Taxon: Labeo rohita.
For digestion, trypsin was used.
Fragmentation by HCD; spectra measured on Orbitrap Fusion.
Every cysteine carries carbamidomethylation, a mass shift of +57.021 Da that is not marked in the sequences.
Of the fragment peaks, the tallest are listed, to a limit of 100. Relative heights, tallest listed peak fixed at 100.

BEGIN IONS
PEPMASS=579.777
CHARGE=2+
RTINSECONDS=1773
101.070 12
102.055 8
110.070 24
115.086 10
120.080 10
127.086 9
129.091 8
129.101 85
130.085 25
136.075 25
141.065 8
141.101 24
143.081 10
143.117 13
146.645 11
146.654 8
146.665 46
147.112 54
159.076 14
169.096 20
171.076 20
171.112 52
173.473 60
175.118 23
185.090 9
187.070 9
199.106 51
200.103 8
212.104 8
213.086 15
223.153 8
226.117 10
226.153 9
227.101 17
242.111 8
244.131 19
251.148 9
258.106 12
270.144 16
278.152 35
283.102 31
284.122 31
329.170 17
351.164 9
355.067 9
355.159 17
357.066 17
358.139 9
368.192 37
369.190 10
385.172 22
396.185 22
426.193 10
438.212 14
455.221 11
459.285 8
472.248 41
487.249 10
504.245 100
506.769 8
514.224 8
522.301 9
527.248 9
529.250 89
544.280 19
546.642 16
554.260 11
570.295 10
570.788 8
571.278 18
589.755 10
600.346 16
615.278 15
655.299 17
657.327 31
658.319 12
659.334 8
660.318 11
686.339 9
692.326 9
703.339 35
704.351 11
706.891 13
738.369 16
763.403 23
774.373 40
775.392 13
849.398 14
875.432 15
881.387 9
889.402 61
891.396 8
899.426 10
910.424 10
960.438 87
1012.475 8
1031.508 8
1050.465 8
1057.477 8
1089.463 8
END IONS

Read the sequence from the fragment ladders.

From precursor m/z 579.777 and charge 2+, the neutral mass comes to 1157.539 Da.

y ions: C-terminus first, starting mass water plus a proton (19.018):
y1 147.112: +128.094 = K
y2 278.152: +131.040 = M
y4 504.245: +226.093 = a gap consistent with E + P
y6 703.339: +199.094 = a gap consistent with A + Q
y7 774.373: +71.034 = A
y8 889.402: +115.029 = D
y9 960.438: +71.036 = A
From the end of the y ladder to the whole peptide (MH+): 198.11 = a gap consistent with P + T

The b series is read from the N-terminus and starts from a proton (1.007):
b2 199.106: +198.099 = a gap consistent with P + T
b3 270.144: +71.038 = A
b4 385.172: +115.028 = D
b6 527.248: +142.076 = tentatively A + A
b7 655.299: +128.051 = Q
b9 881.387: +226.088 = a gap consistent with E + P
MH+ less water exceeds the last b ion by 259.15, corresponding to a gap consistent with K + M

b 527.248 plus y 703.339 differs from the neutral mass plus two protons by 71.03 = A

That gives [gap 198.099]ADAAQ[gap 226.088]MK; these steps do not settle the rest.

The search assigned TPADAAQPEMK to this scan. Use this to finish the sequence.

Gap 198.099 -> TP (198.100)
Gap 226.088 -> PE (226.095)
Calculated mass 1157.539 Da; observed 1157.539 Da.

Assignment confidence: 99%
Ions assigned: immonium Q 101.070, immonium E 102.055, y1-H2O+ 129.101, y1-NH3+ 130.085, y1+ 147.112, a2+ 171.112, b2+ 199.106, int(ADA) 258.106, b3+ 270.144, y2+ 278.152, int(PAD) 284.122, int(QPE) 355.159, int(PEM) 358.139, int(AAQP) 368.192, b4+ 385.172, int(AQPE) 426.193, y4+ 504.245, b6+ 527.248, y10++ 529.250, y5-NH3+ 615.278, b7+ 655.299, y6+ 703.339, y7+ 774.373, b9+ 881.387, y8+ 889.402, y9+ 960.438